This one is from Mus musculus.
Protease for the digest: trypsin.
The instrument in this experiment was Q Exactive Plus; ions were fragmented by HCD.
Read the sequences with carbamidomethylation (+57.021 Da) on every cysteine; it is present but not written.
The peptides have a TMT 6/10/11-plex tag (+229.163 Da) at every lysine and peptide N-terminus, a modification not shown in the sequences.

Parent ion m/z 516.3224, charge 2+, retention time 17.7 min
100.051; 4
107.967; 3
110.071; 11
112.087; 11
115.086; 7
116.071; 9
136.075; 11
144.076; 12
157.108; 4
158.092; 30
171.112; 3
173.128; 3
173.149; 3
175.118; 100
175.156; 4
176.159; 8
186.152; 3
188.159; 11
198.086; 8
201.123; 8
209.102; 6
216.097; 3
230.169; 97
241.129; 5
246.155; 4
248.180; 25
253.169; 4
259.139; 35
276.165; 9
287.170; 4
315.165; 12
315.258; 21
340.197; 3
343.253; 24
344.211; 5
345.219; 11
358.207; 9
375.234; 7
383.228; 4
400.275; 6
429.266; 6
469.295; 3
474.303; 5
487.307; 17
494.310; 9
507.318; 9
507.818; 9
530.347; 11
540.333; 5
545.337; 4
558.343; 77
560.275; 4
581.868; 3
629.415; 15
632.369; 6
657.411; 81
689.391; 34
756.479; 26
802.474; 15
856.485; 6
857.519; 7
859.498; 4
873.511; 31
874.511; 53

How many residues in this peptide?
Length: 8 residues.

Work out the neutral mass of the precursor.
1030.630 Da, the result of (m/z minus 1.00728) times 2.

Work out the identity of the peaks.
[(175.118, "y1"), (276.165, "y2"), (375.234, "y3"), (474.303, "y4"), (545.337, "y5"), (632.369, "y6"), (689.391, "y7"), (343.253, "b1"), (400.275, "b2"), (487.307, "b3"), (558.343, "b4"), (657.411, "b5"), (756.479, "b6"), (857.519, "b7"), (157.108, "y1-18"), (158.092, "y1-17"), (259.139, "y2-17"), (358.207, "y3-17"), (469.295, "b3-18"), (540.333, "b4-18"), (315.258, "a1"), (530.347, "a4"), (629.415, "a5"), (507.318, "prec-18^2"), (171.112, "internal-AV"), (173.128, "internal-VT-28"), (198.086, "internal-GSA-18"), (201.123, "internal-VT"), (216.097, "internal-GSA"), (315.165, "internal-GSAV"), (112.087, "immonium R-17"), (230.169, "whole tag"), (507.818, "prec-18^2+i")]

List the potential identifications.
LGSAVVTR (prob. 99%)

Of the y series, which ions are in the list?
y1, y2, y3, y4, y5, y6 and y7.

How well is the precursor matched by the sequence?
Theoretical m/z = 516.3242, thus error = -3.4 ppm.

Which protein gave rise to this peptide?
Delta-1-pyrroline-5-carboxylate synthase (Aldh18a1, Q9Z110), residues 77 to 84.

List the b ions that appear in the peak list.
b1, b2, b3, b4, b5, b6 and b7.